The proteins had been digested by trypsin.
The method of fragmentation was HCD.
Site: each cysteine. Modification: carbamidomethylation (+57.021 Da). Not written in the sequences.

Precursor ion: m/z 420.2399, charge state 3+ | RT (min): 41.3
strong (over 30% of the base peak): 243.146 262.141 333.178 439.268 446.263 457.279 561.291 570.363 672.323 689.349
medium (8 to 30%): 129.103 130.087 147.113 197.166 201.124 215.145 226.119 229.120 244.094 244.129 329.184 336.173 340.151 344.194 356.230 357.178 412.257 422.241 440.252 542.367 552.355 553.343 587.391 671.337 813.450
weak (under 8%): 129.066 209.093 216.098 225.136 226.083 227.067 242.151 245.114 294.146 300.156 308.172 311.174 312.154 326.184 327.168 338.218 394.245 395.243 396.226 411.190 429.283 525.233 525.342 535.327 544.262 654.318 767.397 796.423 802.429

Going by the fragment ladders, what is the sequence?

A neutral mass of 1257.698 Da follows from the precursor at m/z 420.2399 with charge 3+.

y series, C-terminal end first, starting from the mass of water plus a proton (19.018):
y1 147.113: +128.095 = K
y2 262.141: +115.028 = D
y3 333.178: +71.037 = A
y4 446.263: +113.085 = L/I
y5 561.291: +115.028 = D
y6 689.349: +128.058 = Q
y7 802.429: +113.080 = L/I
The gap from the last y ion to the whole peptide (MH+) is 456.28, which corresponds to residues left unassigned

The b ions, taken from the N-terminus, build up from a proton (1.007):
b2 243.146: +242.139 = a gap (could be E + L/I, or K + N, in either order)
b3 344.194: +101.048 = T
b4 457.279: +113.085 = L/I
b5 570.363: +113.084 = L/I
b7 813.450: +243.087 = a gap (could be D + Q, or E + N, or G + W, in either order)

From these steps alone: [242.139 Da]TLLQDLADK. Leu and Ile weigh the same, so both are written L.

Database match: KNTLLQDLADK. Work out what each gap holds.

Gap 242.139 -> KN (242.138)
The whole peptide comes to 1257.693 Da, against 1257.698 measured.

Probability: 0.99
Assignments: 129.103 = y1-H2O; 130.087 = y1-NH3; 147.113 = y1; 201.124 = internal DL-CO; 216.098 = internal NT; 225.136 = b2-H2O; 226.119 = b2-NH3; 229.120 = internal DL; 242.151 = internal LQ; 243.146 = b2; 244.094 = internal QD; 244.129 = y2-H2O; 245.114 = y2-NH3; 262.141 = y2; 300.156 = internal DLA; 311.174 = internal NTL-H2O; 326.184 = b3-H2O; 327.168 = b3-NH3; 329.184 = internal NTL; 333.178 = y3; 336.173 = y6-H2O(2+); 344.194 = b3; 357.178 = internal LQD; 429.283 = a4; 439.268 = b4-H2O; 440.252 = b4-NH3; 446.263 = y4; 457.279 = b4; 542.367 = a5; 544.262 = y5-NH3; 552.355 = b5-H2O; 561.291 = y5; 570.363 = b5; 671.337 = y6-H2O; 672.323 = y6-NH3; 689.349 = y6; 796.423 = b7-NH3; 802.429 = y7; 813.450 = b7